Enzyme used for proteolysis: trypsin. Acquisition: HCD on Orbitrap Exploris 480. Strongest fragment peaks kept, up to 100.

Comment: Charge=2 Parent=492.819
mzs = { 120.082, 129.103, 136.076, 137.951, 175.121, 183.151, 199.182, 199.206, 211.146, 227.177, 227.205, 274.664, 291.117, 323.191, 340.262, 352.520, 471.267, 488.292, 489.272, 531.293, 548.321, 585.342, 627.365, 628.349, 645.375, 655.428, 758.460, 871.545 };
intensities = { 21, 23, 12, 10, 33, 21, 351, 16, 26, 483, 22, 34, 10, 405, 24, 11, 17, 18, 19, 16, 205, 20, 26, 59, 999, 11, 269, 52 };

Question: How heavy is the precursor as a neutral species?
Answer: Take the m/z, subtract 1.00728, multiply what remains by 2, and you get 983.623 Da.

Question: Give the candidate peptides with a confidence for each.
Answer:
* ILIPPYLR | 99%

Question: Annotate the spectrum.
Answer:
| m/z | ion |
|---|---|
| 136.076 | imm Y |
| 175.121 | y1 |
| 183.151 | IP-CO internal |
| 199.182 | a2 |
| 211.146 | IP internal |
| 227.177 | b2 |
| 274.664 | y4++ |
| 323.191 | y5++ |
| 340.262 | b3 |
| 471.267 | IPPY internal |
| 531.293 | y4-NH3 |
| 548.321 | y4 |
| 628.349 | y5-NH3 |
| 645.375 | y5 |
| 758.460 | y6 |
| 871.545 | y7 |

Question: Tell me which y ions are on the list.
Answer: y1, y4, y5, y6 and y7.

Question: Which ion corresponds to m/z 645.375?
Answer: Assignment for m/z 645.375: y5, i.e. the last 5 residues (PPYLR), charge 1+.

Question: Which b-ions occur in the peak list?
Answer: b2 and b3.

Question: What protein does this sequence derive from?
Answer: Transcriptional regulator MraZ (mraZ, A0A4P6HNF9, Solidesulfovibrio carbinolicus), residues 92 to 99.